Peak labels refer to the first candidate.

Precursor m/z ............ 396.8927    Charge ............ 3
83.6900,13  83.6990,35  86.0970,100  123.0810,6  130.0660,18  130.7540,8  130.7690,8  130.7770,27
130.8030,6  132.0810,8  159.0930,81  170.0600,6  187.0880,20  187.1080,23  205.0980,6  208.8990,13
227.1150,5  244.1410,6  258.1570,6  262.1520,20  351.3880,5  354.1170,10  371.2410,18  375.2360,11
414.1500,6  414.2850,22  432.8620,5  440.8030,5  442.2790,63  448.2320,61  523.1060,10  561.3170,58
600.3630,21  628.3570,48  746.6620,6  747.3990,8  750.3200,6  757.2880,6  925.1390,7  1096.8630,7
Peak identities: 205.0980 = y1+ +W | 448.2320 = y3+ +SR | 561.3170 = y4+ +I | 747.3990 = y5+ +W | 258.1570 = b2+ +RT | 371.2410 = b3+ +L | 442.2790 = b4+ +A | 628.3570 = b5+ +W | 187.0880 = y1-H2O+ | 414.2850 = a4+ | 600.3630 = a5+ | 244.1410 = internal SR | 86.0970 = L/I immonium | 159.0930 = W immonium
First choice: RTLAWISRW
Certainty: 0.99
Next best: -
Modified residues: none
Theoretical neutral mass: 1187.6564 Da
Precursor error: -0.1 ppm
Share of listed intensity explained: 65%
Cleavages seen: 6 of 8
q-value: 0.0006
Species: Homo sapiens
Precursor neutral mass: 1187.656 Da
Stretches of unproven order: R1-T2, S7-R8

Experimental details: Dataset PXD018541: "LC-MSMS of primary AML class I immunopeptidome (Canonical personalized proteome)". Sample species: Homo sapiens. Experimental condition: material: leukemic blasts; clinical group: acute myeloid leukemia; extract: MHC class I peptides. Keep in mind that nobody digested this sample with a protease before measuring it. Instrument for these spectra: Q Exactive HF.